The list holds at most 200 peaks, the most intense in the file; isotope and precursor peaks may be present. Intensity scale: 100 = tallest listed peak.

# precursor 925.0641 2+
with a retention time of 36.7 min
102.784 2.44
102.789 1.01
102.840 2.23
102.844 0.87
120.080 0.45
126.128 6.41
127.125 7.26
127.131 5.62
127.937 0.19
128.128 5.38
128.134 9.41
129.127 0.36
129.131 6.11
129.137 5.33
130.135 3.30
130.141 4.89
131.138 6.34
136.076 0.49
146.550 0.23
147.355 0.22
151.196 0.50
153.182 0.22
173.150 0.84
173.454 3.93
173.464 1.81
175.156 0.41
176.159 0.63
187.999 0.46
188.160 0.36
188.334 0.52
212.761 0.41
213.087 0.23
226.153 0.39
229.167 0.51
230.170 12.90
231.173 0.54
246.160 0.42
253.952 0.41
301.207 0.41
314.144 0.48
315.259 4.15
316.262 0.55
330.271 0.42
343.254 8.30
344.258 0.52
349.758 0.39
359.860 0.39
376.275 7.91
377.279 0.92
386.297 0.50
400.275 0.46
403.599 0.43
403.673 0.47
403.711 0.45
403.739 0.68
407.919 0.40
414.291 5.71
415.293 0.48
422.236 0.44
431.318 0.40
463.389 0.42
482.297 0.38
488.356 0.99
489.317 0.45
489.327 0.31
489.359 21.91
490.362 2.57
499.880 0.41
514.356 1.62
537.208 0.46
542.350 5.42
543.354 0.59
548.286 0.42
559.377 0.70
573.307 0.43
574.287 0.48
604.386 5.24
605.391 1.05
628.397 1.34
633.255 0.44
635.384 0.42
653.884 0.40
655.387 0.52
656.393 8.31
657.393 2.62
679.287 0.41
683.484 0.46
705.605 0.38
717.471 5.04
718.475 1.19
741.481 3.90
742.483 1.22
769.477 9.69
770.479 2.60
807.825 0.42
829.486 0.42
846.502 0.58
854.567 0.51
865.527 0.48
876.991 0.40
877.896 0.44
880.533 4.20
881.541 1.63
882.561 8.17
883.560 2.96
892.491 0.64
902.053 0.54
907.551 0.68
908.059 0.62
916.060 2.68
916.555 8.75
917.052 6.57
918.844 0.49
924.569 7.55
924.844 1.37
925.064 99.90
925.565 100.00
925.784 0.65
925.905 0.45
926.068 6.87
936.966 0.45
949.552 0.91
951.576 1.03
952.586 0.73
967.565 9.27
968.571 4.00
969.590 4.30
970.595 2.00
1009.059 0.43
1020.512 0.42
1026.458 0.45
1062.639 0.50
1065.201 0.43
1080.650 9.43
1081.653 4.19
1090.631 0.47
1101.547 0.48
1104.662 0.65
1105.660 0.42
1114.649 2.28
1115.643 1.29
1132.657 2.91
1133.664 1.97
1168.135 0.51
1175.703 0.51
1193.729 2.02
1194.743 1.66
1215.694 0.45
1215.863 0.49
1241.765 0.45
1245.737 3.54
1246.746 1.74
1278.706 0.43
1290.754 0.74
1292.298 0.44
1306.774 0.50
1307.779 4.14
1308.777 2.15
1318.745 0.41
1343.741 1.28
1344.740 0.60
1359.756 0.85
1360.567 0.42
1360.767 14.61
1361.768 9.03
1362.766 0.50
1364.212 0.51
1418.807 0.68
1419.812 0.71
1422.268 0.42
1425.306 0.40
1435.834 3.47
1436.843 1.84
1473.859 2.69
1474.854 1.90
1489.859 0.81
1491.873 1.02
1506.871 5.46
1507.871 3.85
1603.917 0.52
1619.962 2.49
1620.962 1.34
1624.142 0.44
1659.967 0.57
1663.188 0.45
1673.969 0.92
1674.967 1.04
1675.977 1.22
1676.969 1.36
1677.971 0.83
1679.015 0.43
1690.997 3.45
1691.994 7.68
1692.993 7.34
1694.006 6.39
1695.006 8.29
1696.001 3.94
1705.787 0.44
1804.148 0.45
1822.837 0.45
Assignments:
m/z 126.128: tag reporter
m/z 127.125: tag reporter
m/z 127.131: tag reporter
m/z 128.128: tag reporter
m/z 128.134: tag reporter
m/z 129.127: tag reporter
m/z 129.131: tag reporter
m/z 129.137: tag reporter
m/z 130.135: tag reporter
m/z 130.141: tag reporter
m/z 131.138: tag reporter
m/z 136.076: immonium Y
m/z 230.170: intact tag
m/z 231.173: intact tag isotope
m/z 314.144: internal-AQN
m/z 315.259: a1+
m/z 316.262: a1+ isotope
m/z 343.254: b1+
m/z 344.258: b1+ isotope
m/z 376.275: y1+
m/z 377.279: y1+ isotope
m/z 386.297: a2+
m/z 414.291: b2+
m/z 415.293: b2+ isotope
m/z 489.359: y2+
m/z 490.362: y2+ isotope
m/z 514.356: a3+
m/z 542.350: b3+
m/z 543.354: b3+ isotope
m/z 604.386: y3+
m/z 605.391: y3+ isotope
m/z 628.397: a4+
m/z 656.393: b4+
m/z 657.393: b4+ isotope
m/z 717.471: y4+
m/z 718.475: y4+ isotope
m/z 741.481: a5+
m/z 742.483: a5+ isotope
m/z 769.477: b5+
m/z 770.479: b5+ isotope
m/z 854.567: a6+
m/z 865.527: b6-NH3+
m/z 880.533: y5+
m/z 881.541: y5+ isotope
m/z 882.561: b6+
m/z 883.560: b6+ isotope
m/z 916.060: p-H2O++
m/z 916.555: p-NH3++
m/z 917.052: p-NH3++ isotope
m/z 925.064: p++
m/z 925.565: p++ isotope
m/z 926.068: p++ 2nd isotope
m/z 949.552: y6-H2O+
m/z 951.576: b7-H2O+
m/z 952.586: b7-H2O+ isotope
m/z 967.565: y6+
m/z 968.571: y6+ isotope
m/z 969.590: b7+
m/z 970.595: b7+ isotope
m/z 1062.639: y7-H2O+
m/z 1080.650: y7+
m/z 1081.653: y7+ isotope
m/z 1104.662: a8+
m/z 1105.660: a8+ isotope
m/z 1114.649: b8-H2O+
m/z 1115.643: b8-H2O+ isotope
m/z 1132.657: b8+
m/z 1133.664: b8+ isotope
m/z 1193.729: y8+
m/z 1194.743: y8+ isotope
m/z 1245.737: b9+
m/z 1246.746: b9+ isotope
m/z 1290.754: y9-NH3+
m/z 1307.779: y9+
m/z 1308.777: y9+ isotope
m/z 1343.741: b10-NH3+
m/z 1344.740: b10-NH3+ isotope
m/z 1360.767: b10+
m/z 1361.768: b10+ isotope
m/z 1362.766: b10+ 2nd isotope
m/z 1418.807: y10-NH3+
m/z 1419.812: y10-NH3+ isotope
m/z 1435.834: y10+
m/z 1436.843: y10+ isotope
m/z 1473.859: b11+
m/z 1474.854: b11+ isotope
m/z 1506.871: y11+
m/z 1507.871: y11+ isotope
Plausible peptides:
* [TMT6plex]-LAQNILSYLDLK[TMT6plex] [99%]
Mods: a TMT 6/10/11-plex tag on the N-terminus and a TMT 6/10/11-plex tag on K12
Calculated mass: 1848.1126 Da
Bond coverage: 11 of 11
Observed mass: 1848.114 Da

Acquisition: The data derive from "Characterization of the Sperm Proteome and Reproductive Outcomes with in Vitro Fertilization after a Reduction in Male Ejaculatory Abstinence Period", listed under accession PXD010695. Organism(s): Homo sapiens. Conditions of this sample: material: sperm from semen; clinical group: normal. Proteolysis: trypsin. The fragmentation method was HCD, and the measurements were made on Orbitrap Fusion.